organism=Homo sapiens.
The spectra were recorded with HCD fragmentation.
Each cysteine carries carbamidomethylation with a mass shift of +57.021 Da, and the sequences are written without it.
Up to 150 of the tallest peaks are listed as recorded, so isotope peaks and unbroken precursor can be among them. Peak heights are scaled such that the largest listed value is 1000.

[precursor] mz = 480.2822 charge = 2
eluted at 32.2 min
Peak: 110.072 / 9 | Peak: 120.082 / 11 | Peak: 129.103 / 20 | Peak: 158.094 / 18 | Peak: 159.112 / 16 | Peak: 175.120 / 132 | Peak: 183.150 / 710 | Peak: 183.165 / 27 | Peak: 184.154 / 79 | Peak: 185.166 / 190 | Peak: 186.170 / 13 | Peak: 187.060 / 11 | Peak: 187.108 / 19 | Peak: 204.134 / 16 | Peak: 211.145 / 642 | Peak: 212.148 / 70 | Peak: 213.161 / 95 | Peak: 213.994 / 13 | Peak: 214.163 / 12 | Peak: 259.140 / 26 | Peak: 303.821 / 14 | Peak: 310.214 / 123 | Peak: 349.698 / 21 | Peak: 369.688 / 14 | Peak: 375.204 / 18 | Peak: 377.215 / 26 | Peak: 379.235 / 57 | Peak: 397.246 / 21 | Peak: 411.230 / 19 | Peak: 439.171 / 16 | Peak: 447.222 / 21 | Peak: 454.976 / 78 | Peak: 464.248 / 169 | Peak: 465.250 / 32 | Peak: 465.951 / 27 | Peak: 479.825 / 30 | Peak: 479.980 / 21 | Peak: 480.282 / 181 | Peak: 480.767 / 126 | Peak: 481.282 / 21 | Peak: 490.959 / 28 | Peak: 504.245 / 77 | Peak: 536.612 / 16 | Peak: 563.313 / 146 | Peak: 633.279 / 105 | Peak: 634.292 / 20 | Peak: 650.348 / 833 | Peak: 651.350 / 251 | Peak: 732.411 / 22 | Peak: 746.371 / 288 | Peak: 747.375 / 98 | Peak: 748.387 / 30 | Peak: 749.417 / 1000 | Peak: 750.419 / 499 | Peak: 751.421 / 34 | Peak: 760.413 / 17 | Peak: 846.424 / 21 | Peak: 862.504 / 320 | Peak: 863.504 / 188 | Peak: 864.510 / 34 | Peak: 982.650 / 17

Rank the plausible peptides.
PLVSVSTTR
Chance of being right: 99%

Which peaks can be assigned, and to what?
158.094 [y(1)-NH3], 159.112 [internal-VS-CO], 175.120 [y(1)], 183.150 [a(2)], 184.154 [a(2) isotope], 185.166 [internal-LV-CO], 186.170 [internal-LV-CO isotope], 187.108 [internal-VS], 211.145 [b(2)], 212.148 [b(2) isotope], 213.161 [internal-LV], 214.163 [internal-LV isotope], 259.140 [y(2)-NH3], 310.214 [b(3)], 377.215 [y(3)], 379.235 [b(4)-H2O], 397.246 [b(4)], 447.222 [y(4)-NH3], 464.248 [y(4)], 465.250 [y(4) isotope], 480.282 [p^2], 563.313 [y(5)], 650.348 [y(6)], 651.350 [y(6) isotope], 749.417 [y(7)], 750.419 [y(7) isotope], 751.421 [y(7) 2nd isotope], 862.504 [y(8)], 863.504 [y(8) isotope], 864.510 [y(8) 2nd isotope]

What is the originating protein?
Fibronectin type 3 and ankyrin repeat domains protein 1 (FANK1, Q8TC84), residues 98 to 106.

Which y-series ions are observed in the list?
y1, y3, y4, y5, y6, y7 and y8.

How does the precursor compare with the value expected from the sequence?
Error in ppm: +5.3 (calculated m/z 480.2796).

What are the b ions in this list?
b2, b3 and b4.